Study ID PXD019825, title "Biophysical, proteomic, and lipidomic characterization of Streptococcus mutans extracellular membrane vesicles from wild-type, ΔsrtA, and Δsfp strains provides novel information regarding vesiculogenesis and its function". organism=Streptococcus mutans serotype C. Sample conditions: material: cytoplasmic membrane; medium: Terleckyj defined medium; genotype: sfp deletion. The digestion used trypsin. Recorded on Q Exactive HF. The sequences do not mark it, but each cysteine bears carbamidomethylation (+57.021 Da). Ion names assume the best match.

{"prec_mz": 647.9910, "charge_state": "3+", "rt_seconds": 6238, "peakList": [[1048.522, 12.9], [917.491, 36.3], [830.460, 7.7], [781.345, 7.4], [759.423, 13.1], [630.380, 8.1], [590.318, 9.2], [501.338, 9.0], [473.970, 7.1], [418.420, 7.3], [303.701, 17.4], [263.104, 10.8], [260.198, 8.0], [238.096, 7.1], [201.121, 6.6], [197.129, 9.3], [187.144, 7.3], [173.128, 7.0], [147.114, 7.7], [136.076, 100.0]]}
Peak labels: y1 +K 147.114 | y2 +I 260.198 | y4 +LQ 501.338 | y5 +E 630.380 | y6 +E 759.423 | y7 +A 830.460 | y8 +S 917.491 | y9 +M 1048.522 | b7 781.345 | imm Y 136.076
ID: FGVNAEYLMSAEELQIK
Estimated probability: 0.99
Modifications: none | Elemental formula: C87H136N20O28S | Calculated monoisotopic mass: 1940.9554 Da | Matched intensity: 70% | Bonds covered: 9 of 16 | Organism: Streptococcus mutans